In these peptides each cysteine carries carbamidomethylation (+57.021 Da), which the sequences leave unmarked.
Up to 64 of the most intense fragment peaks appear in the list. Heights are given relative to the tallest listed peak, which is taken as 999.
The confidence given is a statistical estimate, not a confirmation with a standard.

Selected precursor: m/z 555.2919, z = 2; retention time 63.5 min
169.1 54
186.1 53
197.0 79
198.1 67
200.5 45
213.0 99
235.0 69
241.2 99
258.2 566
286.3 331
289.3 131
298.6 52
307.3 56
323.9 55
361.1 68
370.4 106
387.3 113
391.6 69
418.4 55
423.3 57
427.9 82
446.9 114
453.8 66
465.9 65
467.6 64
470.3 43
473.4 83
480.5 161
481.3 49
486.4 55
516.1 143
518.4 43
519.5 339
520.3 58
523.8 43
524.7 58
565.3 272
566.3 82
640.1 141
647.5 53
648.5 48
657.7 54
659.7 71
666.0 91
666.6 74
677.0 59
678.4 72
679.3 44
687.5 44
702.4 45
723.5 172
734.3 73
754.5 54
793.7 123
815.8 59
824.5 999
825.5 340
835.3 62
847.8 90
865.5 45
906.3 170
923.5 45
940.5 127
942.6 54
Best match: WVTGWGYLK - 0.99
Modifications: none; Formula: C56H76N12O12; Cleavages seen: 4 of 8; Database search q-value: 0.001; Observed mass: 1108.569 Da; Specificity: one end was not made by the enzyme
Ions assigned: 824.5 y7, 258.2 a2, 825.5 y7 iso1, 286.3 b2, 723.5 y6, 480.5 y4, 387.3 b3, 423.3 y3, 481.3 y4 iso1, 687.5 b6

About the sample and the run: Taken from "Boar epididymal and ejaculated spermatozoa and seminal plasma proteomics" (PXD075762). The sample comes from Sus scrofa domesticus. Sample details: strain: Pietrain; material: epididymal spermatozoa; health: mature fertile; fraction: gel band 15; extract: SDS extraction, SDS-PAGE in-gel tryptic digest. For digestion, trypsin was used. The peptide ions were fragmented by CID; the mass spectrometer was LTQ Orbitrap Velos. Fragment m/z values are accurate only to about 0.5.